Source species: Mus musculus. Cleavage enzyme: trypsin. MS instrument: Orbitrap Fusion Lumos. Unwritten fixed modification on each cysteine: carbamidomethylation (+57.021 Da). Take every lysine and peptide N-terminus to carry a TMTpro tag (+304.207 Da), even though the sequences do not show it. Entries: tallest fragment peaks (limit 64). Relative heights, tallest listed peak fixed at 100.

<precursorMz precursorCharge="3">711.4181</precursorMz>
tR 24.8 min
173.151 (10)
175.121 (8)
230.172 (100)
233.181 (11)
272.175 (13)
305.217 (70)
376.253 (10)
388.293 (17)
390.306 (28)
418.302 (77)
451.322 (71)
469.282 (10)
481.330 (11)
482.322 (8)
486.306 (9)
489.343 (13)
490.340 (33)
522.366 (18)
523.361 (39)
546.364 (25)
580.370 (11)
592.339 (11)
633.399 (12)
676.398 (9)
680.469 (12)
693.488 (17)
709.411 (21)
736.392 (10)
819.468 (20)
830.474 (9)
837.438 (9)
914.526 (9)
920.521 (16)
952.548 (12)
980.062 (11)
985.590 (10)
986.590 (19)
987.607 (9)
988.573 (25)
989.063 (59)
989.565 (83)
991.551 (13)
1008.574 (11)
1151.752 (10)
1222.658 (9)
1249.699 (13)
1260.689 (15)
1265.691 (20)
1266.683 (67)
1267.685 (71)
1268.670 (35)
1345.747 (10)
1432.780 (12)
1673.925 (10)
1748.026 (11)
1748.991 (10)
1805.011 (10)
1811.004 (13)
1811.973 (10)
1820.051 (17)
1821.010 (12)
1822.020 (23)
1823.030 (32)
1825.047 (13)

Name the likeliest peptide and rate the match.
{"LQSGETAKEEK": "high"}

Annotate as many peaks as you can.
418.302: b1; 451.322: y1; 305.217: cleaved tag; 390.306: a1; 546.364: b2; 709.411: y3; 819.468: b5; 920.521: b6; 991.551: b7; 633.399: b3; 580.370: y2

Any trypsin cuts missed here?
The sequence shows 1: after K8.

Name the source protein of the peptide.
Putative monooxygenase p33MONOX (P33monox, Q9DBN4), residues 157 to 167; it is shared, with other genes numbering 1.

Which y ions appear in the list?
y1, y2 and y3.